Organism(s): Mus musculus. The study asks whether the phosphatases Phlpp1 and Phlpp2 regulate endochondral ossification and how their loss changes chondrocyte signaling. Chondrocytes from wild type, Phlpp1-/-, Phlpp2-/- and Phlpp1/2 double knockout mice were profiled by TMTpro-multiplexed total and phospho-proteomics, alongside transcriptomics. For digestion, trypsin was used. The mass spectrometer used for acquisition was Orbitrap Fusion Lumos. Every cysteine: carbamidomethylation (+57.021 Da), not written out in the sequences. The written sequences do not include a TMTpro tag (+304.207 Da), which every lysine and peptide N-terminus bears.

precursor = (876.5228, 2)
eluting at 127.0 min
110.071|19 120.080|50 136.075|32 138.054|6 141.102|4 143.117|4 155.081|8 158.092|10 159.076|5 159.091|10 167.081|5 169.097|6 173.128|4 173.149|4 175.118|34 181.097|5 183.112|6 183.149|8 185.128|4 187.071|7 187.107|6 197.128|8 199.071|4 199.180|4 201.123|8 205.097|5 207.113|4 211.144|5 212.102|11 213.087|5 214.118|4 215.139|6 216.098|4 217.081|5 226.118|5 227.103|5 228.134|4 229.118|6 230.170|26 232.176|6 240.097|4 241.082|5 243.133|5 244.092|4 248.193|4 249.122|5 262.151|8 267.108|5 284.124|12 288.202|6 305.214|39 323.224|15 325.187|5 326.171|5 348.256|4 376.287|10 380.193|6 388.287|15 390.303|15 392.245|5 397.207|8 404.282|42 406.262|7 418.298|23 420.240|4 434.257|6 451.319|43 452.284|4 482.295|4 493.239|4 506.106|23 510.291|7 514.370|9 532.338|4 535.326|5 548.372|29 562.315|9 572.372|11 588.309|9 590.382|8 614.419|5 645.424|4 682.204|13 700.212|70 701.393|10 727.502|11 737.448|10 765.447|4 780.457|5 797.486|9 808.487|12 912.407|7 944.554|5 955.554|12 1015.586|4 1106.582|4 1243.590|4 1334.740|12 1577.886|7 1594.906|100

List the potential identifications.
LTAFAFPGELLLR
Est. probability: 99%

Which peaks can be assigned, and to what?
175.118: y1+ +R | 288.202: y2+ +L | 514.370: y4+ +LL | 797.486: y7+ +PGE | 944.554: y8+ +F | 1015.586: y9+ +A | 1334.740: y12+ +TAF | 418.298: b1+ +L | 590.382: b3+ +TA | 737.448: b4+ +F | 808.487: b5+ +A | 955.554: b6+ +F | 158.092: y1-NH3+ | 780.457: y7-NH3+ | 572.372: b3-H2O+ | 390.303: a1+ | 284.124: internal PGE | 397.207: internal PGEL | 510.291: internal PGELL | 120.080: immonium F | 305.214: whole tag

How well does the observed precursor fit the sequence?
Computed m/z 876.5226, giving +0.2 ppm error.

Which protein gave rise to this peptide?
Amino acid transporter (Slc1a5, Q5U647), residues 87 to 99.

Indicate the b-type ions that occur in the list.
b1, b3, b4, b5 and b6.

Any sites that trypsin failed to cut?
No missed sites.